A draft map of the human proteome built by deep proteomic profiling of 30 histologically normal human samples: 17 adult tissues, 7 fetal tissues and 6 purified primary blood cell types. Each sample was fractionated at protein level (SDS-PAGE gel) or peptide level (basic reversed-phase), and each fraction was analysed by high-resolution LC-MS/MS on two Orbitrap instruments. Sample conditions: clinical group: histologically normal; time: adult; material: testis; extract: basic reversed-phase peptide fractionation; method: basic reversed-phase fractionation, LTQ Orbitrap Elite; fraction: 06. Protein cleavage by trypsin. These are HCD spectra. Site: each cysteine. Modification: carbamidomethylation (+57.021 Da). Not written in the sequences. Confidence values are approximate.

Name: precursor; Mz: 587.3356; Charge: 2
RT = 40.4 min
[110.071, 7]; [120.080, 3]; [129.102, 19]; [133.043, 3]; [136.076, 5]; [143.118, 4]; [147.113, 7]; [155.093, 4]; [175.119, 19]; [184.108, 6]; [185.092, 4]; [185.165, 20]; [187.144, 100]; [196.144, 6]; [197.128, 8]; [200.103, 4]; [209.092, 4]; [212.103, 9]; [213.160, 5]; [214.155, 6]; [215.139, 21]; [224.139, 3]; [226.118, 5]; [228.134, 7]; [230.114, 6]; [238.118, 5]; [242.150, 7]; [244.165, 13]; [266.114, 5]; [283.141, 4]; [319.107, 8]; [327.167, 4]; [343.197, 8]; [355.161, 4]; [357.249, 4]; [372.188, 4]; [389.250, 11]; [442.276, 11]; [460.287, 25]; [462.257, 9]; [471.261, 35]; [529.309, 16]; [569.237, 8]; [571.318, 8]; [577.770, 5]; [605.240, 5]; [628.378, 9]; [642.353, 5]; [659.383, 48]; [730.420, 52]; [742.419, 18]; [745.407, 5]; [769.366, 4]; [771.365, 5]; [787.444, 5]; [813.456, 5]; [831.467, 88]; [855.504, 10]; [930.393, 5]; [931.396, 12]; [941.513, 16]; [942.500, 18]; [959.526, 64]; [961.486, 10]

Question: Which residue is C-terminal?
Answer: Arginine, written R.

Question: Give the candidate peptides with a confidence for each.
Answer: TLQTAAQATLR
Est. probability: 0.99

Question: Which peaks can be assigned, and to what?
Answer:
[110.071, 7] unknown; [120.080, 3] unknown; [129.102, 19] unknown; [133.043, 3] unknown; [136.076, 5] unknown; [143.118, 4] unknown; [147.113, 7] unknown; [155.093, 4] unknown; [175.119, 19] y1; [184.108, 6] unknown; [185.092, 4] unknown; [185.165, 20] unknown; [187.144, 100] a2; [196.144, 6] unknown; [197.128, 8] b2-H2O; [200.103, 4] int(AQ); [209.092, 4] unknown; [212.103, 9] int(QT-H2O); [213.160, 5] unknown; [214.155, 6] int(LQ-CO); [215.139, 21] b2; [224.139, 3] unknown; [226.118, 5] unknown; [228.134, 7] unknown; [230.114, 6] int(QT); [238.118, 5] unknown; [242.150, 7] int(LQ); [244.165, 13] unknown; [266.114, 5] unknown; [283.141, 4] unknown; [319.107, 8] unknown; [327.167, 4] unknown; [343.197, 8] b3; [355.161, 4] unknown; [357.249, 4] unknown; [372.188, 4] int(QTAA); [389.250, 11] y3; [442.276, 11] y4-H2O; [460.287, 25] y4; [462.257, 9] unknown; [471.261, 35] y9-H2O²⁺; [529.309, 16] unknown; [569.237, 8] unknown; [571.318, 8] y5-NH3; [577.770, 5] unknown; [605.240, 5] unknown; [628.378, 9] unknown; [642.353, 5] y6-NH3; [659.383, 48] y6; [730.420, 52] y7; [742.419, 18] unknown; [745.407, 5] unknown; [769.366, 4] unknown; [771.365, 5] unknown; [787.444, 5] unknown; [813.456, 5] y8-H2O; [831.467, 88] y8; [855.504, 10] unknown; [930.393, 5] unknown; [931.396, 12] unknown; [941.513, 16] y9-H2O; [942.500, 18] y9-NH3; [959.526, 64] y9; [961.486, 10] unknown

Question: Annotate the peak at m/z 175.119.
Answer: m/z 175.119 corresponds to y1, i.e. the last residue (R), charge 1+.

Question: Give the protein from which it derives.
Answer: Laminin subunit gamma-3 (LAMC3, Q9Y6N6), residues 1292 to 1302.

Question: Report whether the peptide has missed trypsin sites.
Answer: No.

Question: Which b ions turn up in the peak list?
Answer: b2 and b3.